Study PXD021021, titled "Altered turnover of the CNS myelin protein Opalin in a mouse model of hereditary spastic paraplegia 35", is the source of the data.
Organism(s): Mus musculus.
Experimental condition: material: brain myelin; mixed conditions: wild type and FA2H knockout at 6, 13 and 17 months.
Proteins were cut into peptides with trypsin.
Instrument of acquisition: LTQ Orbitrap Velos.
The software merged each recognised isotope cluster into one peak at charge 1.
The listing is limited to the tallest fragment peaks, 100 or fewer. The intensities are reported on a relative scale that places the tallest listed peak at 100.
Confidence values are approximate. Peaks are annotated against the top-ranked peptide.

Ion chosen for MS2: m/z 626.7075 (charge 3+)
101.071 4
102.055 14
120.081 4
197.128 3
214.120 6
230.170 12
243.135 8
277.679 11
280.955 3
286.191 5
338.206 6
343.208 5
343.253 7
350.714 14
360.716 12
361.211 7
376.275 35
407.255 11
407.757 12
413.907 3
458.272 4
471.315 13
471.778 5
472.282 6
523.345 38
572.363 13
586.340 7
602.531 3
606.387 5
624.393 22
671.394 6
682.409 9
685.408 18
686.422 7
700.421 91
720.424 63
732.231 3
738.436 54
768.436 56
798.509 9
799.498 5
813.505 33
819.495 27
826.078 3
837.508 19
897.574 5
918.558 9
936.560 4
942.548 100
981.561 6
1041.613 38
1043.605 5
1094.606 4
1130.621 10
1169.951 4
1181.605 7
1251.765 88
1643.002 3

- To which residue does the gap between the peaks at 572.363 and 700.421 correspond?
  Observed 128.058, residue mass 128.059, matched to glutamine (Q).

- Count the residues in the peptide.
  Its length is 12 residues.

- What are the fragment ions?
  376.275 y1 +K[TMT6plex] | 523.345 y2 +F | 624.393 y3 +T | 738.436 y4 +N | 837.508 y5 +V | 768.436 y11(2+) | 343.253 b1 +[TMT6plex]-I | 471.315 b2 +Q | 572.363 b3 +T | 700.421 b4 +Q | 813.505 b5 +I | 942.548 b6 +E | 1041.613 b7 +V | 606.387 y3-H2O | 720.424 y4-H2O | 360.716 y4-H2O(2+) | 361.211 y4-NH3(2+) | 819.495 y5-H2O | 918.558 y6-H2O | 682.409 b4-H2O | 214.120 VN internal | 243.135 IE internal | 101.071 imm Q | 102.055 imm E | 120.081 imm F | 230.170 cleaved tag

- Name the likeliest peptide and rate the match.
  [TMT6plex]-IQTQIEVVNTFK[TMT6plex]
Posterior probability: 99%

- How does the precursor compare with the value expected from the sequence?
  Taking 626.7082 as the calculated m/z, the error equals -1.1 ppm.